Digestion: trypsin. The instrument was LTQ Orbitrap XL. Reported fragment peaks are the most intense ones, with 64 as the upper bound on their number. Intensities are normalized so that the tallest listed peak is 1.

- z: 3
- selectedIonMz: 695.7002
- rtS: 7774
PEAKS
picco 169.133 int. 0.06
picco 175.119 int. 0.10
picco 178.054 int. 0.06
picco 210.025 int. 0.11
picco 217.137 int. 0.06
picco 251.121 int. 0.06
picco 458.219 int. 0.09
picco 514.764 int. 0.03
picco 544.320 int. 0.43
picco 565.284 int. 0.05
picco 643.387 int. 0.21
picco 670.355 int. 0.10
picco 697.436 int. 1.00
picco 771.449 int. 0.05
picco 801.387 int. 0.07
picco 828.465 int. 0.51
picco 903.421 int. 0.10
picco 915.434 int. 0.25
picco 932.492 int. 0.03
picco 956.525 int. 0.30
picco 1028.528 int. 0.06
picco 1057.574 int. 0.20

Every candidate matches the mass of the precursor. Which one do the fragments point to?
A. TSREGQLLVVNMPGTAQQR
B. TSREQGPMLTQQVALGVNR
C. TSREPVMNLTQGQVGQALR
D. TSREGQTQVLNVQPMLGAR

Choice C (TSREPVMNLTQGQVGQALR).

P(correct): 0.99
Peak annotations: 175.12: y_1+; 458.22: b_8++; 514.76: b_9++; 544.32: y_5+; 565.28: b_10++; 643.39: y_6+; 670.36: b_6+; 771.45: y_7+; 801.39: b_7+; 828.47: y_8+; 915.43: b_8+; 956.53: y_9+; 1028.53: b_9+; 1057.57: y_10+